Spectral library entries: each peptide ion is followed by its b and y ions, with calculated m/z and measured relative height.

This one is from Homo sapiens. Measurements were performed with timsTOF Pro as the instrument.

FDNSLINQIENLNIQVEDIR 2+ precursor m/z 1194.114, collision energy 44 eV
1583.84; 19 [y13]
1342.70; 39 [y11]
1213.65; 27 [y10]
1174.57; 22 [b10]
690.35; 62 [b6]
577.26; 63 [b5]
532.27; 80 [y4]
403.23; 100 [y3]

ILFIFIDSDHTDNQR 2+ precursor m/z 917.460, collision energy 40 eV
1607.74; 7 [y13]
1460.68; 19 [y12]
1417.70; 20 [b12]
1347.59; 16 [y11]
1302.67; 9 [b11]
1201.63; 35 [b10]
1200.52; 67 [y10]
1087.44; 67 [y9]
1064.57; 8 [b9]
972.41; 36 [y8]
949.54; 7 [b8]
885.38; 39 [y7]
770.35; 90 [y6]
747.48; 35 [b6]
634.40; 67 [b5]
633.30; 9 [y5]
532.25; 51 [y4]
487.33; 21 [b4]
417.22; 60 [y3]
374.24; 100 [b3]
303.18; 78 [y2]
227.18; 74 [b2]

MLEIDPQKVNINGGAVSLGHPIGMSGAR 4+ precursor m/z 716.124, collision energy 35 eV
1281.69; 13 [b11]
1244.66; 29 [y25²⁺]
1182.60; 49 [y12]
1130.60; 64 [y23²⁺]
1095.57; 30 [y11]
1082.08; 44 [y22²⁺]
1054.56; 82 [b9]
1037.54; 12 [b20²⁺]
1018.05; 68 [y21²⁺]
982.49; 83 [y10]
955.49; 70 [b8]
954.00; 66 [y20²⁺]
925.47; 56 [y9]
904.47; 14 [y19²⁺]
827.40; 47 [b7]
790.91; 60 [b15²⁺]
790.90; 79 [y17²⁺]
788.41; 81 [y8]
733.88; 35 [y16²⁺]
641.35; 62 [b11²⁺]
641.34; 95 [y13²⁺]
602.29; 27 [b5]
591.81; 91 [y12²⁺]
578.27; 51 [y6]
521.25; 86 [y5]
487.26; 73 [b4]
463.24; 68 [y9²⁺]
390.21; 26 [y4]
374.17; 100 [b3]

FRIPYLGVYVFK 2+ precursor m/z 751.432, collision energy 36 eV
1355.75; 11 [b11]
1208.68; 37 [b10]
1109.61; 52 [b9]
1085.60; 49 [y9]
946.55; 51 [b8]
847.48; 26 [b7]
825.49; 26 [y7]
790.46; 28 [b6]
712.40; 46 [y6]
677.38; 11 [b5]
556.31; 100 [y4]
417.26; 27 [b3]
393.25; 11 [y3]
294.18; 45 [y2]

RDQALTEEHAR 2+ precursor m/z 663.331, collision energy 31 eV
1080.51; 20 [b9]
1054.53; 38 [y9]
943.45; 100 [b8]
855.43; 65 [y7]
814.41; 44 [b7]
685.36; 75 [b6]
512.26; 16 [y4]
272.14; 84 [b2]

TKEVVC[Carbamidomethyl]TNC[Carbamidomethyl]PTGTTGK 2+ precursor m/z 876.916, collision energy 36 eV
1523.68; 15 [y14]
1394.64; 15 [y13]
1295.57; 56 [y12]
1196.50; 100 [y11]
935.43; 39 [y9]
932.45; 24 [b8]
661.35; 96 [y7]
557.33; 84 [b5]
458.26; 68 [b4]

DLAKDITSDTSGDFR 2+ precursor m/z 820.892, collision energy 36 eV
1412.67; 27 [y13]
1341.63; 22 [y12]
1319.60; 66 [b13]
1213.53; 38 [y11]
1098.51; 58 [y10]
985.42; 66 [y9]
959.47; 52 [b9]
884.37; 50 [y8]
844.44; 45 [b8]
797.34; 45 [y7]
757.41; 31 [b7]
682.32; 29 [y6]
656.36; 91 [b6]
581.27; 27 [y5]
543.28; 100 [b5]
494.24; 34 [y4]
428.25; 16 [b4]
322.19; 32 [y2]
300.16; 34 [b3]
229.12; 76 [b2]